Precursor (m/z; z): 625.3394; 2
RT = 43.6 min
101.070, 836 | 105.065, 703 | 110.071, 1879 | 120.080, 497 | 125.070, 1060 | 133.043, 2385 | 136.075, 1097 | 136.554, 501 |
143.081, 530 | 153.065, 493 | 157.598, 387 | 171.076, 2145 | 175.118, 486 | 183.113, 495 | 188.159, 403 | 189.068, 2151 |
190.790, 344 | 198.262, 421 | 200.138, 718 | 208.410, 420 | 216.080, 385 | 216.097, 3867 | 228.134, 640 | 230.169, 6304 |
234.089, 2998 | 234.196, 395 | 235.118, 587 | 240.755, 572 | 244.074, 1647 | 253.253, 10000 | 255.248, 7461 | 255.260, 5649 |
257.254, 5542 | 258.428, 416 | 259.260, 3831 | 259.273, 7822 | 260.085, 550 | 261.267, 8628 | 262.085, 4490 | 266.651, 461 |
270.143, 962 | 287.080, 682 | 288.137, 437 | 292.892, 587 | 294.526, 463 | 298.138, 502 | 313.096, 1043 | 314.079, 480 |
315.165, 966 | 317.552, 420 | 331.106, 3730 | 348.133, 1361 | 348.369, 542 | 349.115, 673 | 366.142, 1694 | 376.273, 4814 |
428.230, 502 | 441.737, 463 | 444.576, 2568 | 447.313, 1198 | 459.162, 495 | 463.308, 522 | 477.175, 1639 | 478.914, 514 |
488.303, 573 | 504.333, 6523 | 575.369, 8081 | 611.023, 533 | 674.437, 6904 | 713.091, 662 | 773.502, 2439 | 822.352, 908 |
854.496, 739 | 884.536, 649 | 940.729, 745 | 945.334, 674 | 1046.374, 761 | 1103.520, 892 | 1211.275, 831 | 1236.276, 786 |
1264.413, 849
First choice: C(cam)TSQVVAGAK(tmt)
Confidence in the match: highly likely, 90%
Modifications: carbamidomethylation on C1 and a TMT 6/10/11-plex tag on K10
Molecular formula: C49[13C]4H93N14[15N]O17S
Matched intensity: 38%
Bonds covered: 8 of 9
Order not fixed by the main ion series: C1-T2
Explained peaks: [(376.273, "y1+"), (447.313, "y2+"), (504.333, "y3+"), (575.369, "y4+"), (674.437, "y5+"), (773.502, "y6+"), (262.085, "b2+"), (349.115, "b3+"), (477.175, "b4+"), (884.536, "y7-NH3+"), (244.074, "b2-H2O+"), (331.106, "b3-H2O+"), (459.162, "b4-H2O+"), (133.043, "a1+"), (234.089, "a2+"), (228.134, "int(VAG)"), (315.165, "int(SQV)"), (101.070, "Q immonium"), (230.169, "whole tag")]

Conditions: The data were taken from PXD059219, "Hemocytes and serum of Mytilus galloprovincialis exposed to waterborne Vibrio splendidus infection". The sample was sourced from Mytilus galloprovincialis. Sample conditions: run type: fraction series; material: hemocytes; tmt mix: 5 control and 5 Vibrio splendidus infected pools; fraction: high pH fraction 3. Digestion: trypsin. Mass spectrometer used: LTQ Orbitrap Elite.